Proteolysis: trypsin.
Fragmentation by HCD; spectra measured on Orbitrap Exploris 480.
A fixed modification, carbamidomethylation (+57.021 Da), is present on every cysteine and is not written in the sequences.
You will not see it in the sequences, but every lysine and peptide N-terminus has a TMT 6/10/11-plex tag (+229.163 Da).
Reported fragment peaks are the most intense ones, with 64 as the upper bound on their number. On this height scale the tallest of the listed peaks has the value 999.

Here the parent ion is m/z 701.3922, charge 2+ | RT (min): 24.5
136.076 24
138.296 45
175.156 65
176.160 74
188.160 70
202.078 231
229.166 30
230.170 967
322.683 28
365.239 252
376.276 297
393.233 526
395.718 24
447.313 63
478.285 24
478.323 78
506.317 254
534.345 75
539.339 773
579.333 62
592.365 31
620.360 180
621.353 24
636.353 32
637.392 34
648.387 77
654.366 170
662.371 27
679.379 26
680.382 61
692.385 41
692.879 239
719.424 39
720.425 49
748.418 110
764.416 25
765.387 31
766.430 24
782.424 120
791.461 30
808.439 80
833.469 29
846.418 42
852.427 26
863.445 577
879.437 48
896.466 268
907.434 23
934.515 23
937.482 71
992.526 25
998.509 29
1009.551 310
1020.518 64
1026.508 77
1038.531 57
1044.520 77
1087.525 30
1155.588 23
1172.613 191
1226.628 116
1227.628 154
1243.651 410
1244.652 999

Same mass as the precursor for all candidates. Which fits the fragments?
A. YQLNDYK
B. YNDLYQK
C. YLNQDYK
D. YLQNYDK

Answer: C

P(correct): 0.99
Peak assignments: immonium Y at 136.076; tag ion at 230.170; a1 at 365.239; y1 at 376.276; b1 at 393.233; a2 at 478.323; b2 at 506.317; y2 at 539.339; a3 at 592.365; b3 at 620.360; y3-H2O at 636.353; y3 at 654.366; precursor-H2O++ at 692.385; precursor-NH3++ at 692.879; a4 at 720.425; b4 at 748.418; y4-H2O at 764.416; y4 at 782.424; b5-NH3 at 846.418; b5 at 863.445; y5-NH3 at 879.437; y5 at 896.466; y6-NH3 at 992.526; a6 at 998.509; y6 at 1009.551; b6 at 1026.508
Probable co-eluting peptide: TFTTQETMTNANSAK [z=3] - y2 at 447.313; b2 at 478.285; y3 at 534.345; b3 at 579.333; y4 at 648.387; b4 at 680.382; y5 at 719.424; b5 at 808.439; y6 at 833.469; y7 at 934.515; b6 at 937.482; b7 at 1038.531